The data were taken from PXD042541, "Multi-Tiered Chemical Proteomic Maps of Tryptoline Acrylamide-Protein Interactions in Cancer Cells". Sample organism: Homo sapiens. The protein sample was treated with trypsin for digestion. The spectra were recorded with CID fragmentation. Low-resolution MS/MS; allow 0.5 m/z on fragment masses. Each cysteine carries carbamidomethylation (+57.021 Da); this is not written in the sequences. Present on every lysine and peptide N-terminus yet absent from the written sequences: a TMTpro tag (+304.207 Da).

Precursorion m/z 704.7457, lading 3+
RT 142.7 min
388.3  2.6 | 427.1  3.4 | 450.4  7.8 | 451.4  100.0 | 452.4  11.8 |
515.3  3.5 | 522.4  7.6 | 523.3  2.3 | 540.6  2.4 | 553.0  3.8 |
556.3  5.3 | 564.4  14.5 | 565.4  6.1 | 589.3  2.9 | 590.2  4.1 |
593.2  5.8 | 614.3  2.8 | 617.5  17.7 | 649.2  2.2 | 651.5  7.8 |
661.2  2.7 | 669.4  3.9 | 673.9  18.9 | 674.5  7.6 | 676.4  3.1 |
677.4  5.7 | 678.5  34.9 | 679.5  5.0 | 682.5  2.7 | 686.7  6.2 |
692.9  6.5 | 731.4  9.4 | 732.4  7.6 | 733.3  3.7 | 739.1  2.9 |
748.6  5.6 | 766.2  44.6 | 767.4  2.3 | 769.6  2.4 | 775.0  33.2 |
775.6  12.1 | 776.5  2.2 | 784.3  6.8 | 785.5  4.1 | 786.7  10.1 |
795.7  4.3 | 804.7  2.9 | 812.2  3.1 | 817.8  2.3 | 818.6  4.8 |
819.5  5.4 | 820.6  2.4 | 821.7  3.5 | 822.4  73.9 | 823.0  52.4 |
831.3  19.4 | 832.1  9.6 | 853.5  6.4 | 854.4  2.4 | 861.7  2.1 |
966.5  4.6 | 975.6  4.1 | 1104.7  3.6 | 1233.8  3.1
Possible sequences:
  M(+15.99)IIPSLEELDSLK | 0.99
Modifications: oxidation on M1; Mass error: +5.1 ppm; Explained intensity: 45%; Bonds covered: 9 of 12; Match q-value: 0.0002; From protein: Nucleolar and spindle-associated protein 1 (NUSAP1, Q9BXS6); Residues: 1-13; Organism: Homo sapiens; Observed mass: 2111.215 Da; Residues the ladder does not order: M1-I3, S5-L6
Labelled peaks: 451.4 -> y1 | 766.2 -> b11-H2O²⁺ | 678.5 -> b3 | 831.3 -> y12²⁺ or b12²⁺ | 673.9 -> b9²⁺ | 617.5 -> b8²⁺ | 564.4 -> y2 | 775.6 -> b4 | 731.4 -> b10²⁺ | 651.5 -> y3 | 748.6 -> y4-H2O | 679.5 -> b3 M+1 | 975.6 -> b6 | 669.4 -> y9²⁺ | 1104.7 -> b7 | 776.5 -> b4 M+1